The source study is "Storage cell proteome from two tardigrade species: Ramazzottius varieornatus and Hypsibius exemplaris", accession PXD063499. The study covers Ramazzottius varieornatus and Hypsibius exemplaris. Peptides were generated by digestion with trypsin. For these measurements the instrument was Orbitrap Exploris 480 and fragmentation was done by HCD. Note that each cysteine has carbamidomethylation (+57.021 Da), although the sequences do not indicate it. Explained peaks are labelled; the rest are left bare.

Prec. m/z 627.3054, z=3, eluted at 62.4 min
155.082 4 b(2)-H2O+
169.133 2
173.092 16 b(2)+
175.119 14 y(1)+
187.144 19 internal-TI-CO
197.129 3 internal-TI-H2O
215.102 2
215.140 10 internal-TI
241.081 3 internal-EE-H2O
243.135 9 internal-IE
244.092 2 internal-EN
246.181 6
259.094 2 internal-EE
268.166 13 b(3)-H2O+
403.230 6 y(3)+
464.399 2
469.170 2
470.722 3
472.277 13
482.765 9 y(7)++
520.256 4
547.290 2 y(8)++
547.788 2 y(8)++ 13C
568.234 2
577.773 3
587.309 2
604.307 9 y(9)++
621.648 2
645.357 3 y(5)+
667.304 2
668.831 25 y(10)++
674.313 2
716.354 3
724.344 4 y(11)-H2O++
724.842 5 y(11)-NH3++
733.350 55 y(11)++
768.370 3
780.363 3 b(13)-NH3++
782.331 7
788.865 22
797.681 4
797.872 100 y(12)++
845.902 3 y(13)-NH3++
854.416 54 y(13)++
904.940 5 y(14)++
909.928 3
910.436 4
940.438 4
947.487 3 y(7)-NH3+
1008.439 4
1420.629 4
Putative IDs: {"ATIEEENEYRLEVER": "confident"}
PTMs: none
Molecular formula: C79H126N22O31
Precursor mass error: -0.8 ppm
Intensity explained: 78%
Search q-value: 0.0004
Precursor neutral mass: 1878.894 Da